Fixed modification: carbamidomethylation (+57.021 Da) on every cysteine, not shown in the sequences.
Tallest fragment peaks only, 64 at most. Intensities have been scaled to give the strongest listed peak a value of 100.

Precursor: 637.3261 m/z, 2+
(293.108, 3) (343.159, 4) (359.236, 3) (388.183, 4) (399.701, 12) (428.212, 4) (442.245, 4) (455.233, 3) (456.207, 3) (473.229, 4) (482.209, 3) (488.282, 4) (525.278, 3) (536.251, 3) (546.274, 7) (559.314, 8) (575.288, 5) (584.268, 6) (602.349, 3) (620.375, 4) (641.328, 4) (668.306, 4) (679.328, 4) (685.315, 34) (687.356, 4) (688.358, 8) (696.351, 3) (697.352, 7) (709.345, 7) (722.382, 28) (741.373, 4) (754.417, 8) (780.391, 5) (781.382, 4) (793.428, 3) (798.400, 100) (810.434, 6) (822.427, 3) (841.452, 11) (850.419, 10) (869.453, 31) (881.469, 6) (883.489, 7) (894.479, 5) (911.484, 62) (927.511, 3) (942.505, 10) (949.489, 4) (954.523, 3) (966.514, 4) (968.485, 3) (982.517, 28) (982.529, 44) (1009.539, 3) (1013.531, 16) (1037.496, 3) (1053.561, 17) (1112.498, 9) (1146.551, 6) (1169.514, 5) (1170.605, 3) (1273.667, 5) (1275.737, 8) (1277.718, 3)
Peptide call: TPTQEQLLAAAM [99%]
Mods: none | Formula: C54H92N14O19S | Monoisotopic mass: 1272.6384 Da | Explained intensity: 44% | Cleavages seen: 6 of 11 | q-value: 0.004 | Termini: one end was not made by the enzyme | Order not fixed by the main ion series: T1-Q4, E5-Q6, A11-M12
Marked peaks: b4 at 428.212, int(PTQE) at 456.207, int(PTQEQ) at 584.268, b6 at 685.315, int(PTQEQL) at 697.352, b7-H2O at 780.391, b7-NH3 at 781.382, b7 at 798.400, a8 at 883.489, b8 at 911.484, a9 at 954.523, b9 at 982.517, b10 at 1053.561

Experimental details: The origin of the sample is Homo sapiens. Enzyme: trypsin. Spectrometer: timsTOF Pro. Charge deconvolution was applied to those fragments whose charge was readable.